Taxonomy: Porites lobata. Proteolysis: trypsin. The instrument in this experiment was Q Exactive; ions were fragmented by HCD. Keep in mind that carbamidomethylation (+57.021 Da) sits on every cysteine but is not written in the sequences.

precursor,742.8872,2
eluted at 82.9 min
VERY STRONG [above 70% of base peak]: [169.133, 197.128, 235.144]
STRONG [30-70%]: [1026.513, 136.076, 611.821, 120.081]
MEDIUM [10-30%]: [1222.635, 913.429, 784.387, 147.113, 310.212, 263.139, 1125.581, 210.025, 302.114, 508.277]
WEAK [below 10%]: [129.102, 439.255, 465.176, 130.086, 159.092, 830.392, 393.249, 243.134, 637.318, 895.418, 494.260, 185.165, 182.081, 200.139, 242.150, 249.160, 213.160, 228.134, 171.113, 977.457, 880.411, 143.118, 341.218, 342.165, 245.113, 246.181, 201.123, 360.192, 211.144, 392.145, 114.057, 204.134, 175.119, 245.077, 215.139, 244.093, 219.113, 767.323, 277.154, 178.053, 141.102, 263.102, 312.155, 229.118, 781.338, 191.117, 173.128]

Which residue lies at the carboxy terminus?
Lysine [K].

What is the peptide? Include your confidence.
YVPVIEFEDFVK (99%)

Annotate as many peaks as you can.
{"169.13": "int(VP-CO)", "197.13": "int(VP)", "235.14": "a2", "1026.51": "y8", "136.08": "immonium Y", "611.82": "y10++", "120.08": "immonium F", "1222.64": "y10", "913.43": "y7", "784.39": "y6", "147.11": "y1", "310.21": "int(PVI)", "263.14": "b2", "1125.58": "y9", "508.28": "y4", "129.10": "y1-H2O", "439.26": "int(PVIE)", "130.09": "y1-NH3", "393.25": "y3", "243.13": "int(IE)", "637.32": "y5", "895.42": "y7-H2O", "185.17": "int(VI-CO)", "213.16": "int(VI)", "246.18": "y2", "360.19": "b3", "392.15": "int(FED)", "245.08": "int(ED)", "215.14": "int(IE-CO)", "263.10": "int(DF)"}

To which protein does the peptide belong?
GDP-fucose protein O-fucosyltransferase 2 (PLOB_00041228, A0ABN8PCD3), residues 129 to 140.